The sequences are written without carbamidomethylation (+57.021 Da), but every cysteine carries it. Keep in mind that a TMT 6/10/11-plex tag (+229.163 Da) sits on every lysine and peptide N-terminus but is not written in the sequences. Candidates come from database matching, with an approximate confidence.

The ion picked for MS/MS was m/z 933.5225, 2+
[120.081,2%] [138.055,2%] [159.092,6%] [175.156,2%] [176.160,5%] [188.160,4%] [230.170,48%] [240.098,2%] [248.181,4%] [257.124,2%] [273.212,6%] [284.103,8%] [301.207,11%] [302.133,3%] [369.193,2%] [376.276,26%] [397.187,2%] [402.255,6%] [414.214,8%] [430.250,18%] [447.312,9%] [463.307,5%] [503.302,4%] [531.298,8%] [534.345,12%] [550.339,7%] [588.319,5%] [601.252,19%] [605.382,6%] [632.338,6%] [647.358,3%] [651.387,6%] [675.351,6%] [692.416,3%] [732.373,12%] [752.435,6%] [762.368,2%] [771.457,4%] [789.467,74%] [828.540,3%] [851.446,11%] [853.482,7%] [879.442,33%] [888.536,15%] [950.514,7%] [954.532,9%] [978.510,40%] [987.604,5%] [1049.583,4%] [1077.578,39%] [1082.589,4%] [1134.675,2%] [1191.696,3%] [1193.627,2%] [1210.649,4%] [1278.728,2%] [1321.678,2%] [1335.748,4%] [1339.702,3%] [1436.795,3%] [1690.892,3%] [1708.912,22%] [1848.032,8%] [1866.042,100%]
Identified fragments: y1 (376.276) | y2 (447.312) | y3 (534.345) | y4 (605.382) | y5 (692.416) | y6 (789.467) | y7 (888.536) | y8 (987.604) | y9 (1134.675) | y10 (1191.696) | y11 (1278.728) | y12 (1335.748) | y13 (1436.795) | b1 (301.207) | b2 (430.250) | b3 (531.298) | b4 (588.319) | b5 (675.351) | b6 (732.373) | b7 (879.442) | b8 (978.510) | b9 (1077.578) | y6-H2O (771.457) | a1 (273.212) | a2 (402.255) | a3 (503.302) | a5 (647.358) | a7 (851.446) | a8 (950.514) | a9 (1049.583) | parent (1866.042) | F immonium (120.081) | cleaved tag (230.170)
Interpretation: AETGSGFVVPSASAK
Confidence: 99%
Alternatives: none close
Mods: only the fixed ones
Calculated monoisotopic mass: 1865.0300 Da
Precursor mass error: +0.2 ppm
Bond coverage: 14 of 14
Organism: Homo sapiens
Observed mass: 1865.030 Da
Cleavage: one end was not made by the enzyme
Residues the ladder does not order: none

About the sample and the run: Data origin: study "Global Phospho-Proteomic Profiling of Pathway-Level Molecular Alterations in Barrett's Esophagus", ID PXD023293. The sample analysed here came from Homo sapiens. Sample conditions: material: esophageal biopsy; multiplexed: Barrett's esophagus, paired adjacent normal and non-Barrett's control biopsies. Digestion protease: trypsin. The instrument in this experiment was Q Exactive HF-X. Where isotope peaks gave a fragment's charge, it was converted to its singly charged m/z.